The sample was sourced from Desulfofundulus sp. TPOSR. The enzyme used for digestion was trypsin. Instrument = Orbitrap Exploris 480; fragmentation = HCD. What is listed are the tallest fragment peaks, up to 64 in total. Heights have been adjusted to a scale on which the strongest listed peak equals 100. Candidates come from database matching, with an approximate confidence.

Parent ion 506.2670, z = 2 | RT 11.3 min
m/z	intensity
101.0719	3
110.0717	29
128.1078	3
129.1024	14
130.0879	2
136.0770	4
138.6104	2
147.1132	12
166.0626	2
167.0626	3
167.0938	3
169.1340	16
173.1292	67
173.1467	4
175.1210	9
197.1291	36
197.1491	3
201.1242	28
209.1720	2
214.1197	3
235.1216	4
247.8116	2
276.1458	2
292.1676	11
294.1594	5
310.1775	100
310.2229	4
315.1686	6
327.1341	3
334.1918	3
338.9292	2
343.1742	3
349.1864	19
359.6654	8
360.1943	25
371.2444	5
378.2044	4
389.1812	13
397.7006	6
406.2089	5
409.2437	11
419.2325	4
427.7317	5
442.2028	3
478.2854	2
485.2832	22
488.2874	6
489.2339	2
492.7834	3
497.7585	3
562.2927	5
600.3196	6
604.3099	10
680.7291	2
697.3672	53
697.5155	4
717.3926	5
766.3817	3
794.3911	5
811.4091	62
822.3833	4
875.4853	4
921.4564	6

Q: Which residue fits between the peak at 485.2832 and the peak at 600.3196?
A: The two peaks differ by 115.0364; this matches aspartate (D), residue mass 115.0269.

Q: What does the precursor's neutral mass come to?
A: Using (m/z − 1.00728) × 2, the mass is 1010.519 Da.

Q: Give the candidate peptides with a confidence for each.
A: TVNPDNPVR
How sure: high

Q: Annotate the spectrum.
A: {"169.1340": "int. PV-CO", "173.1292": "a2", "175.1210": "y1", "197.1291": "int. PV", "201.1242": "b2", "214.1197": "int. VN", "315.1686": "b3", "327.1341": "int. NPD", "349.1864": "y6++", "371.2444": "y3", "397.7006": "y7-NH3++", "406.2089": "y7++", "485.2832": "y4", "497.7585": "precursor-NH3++", "600.3196": "y5", "697.3672": "y6", "794.3911": "y7-NH3", "811.4091": "y7"}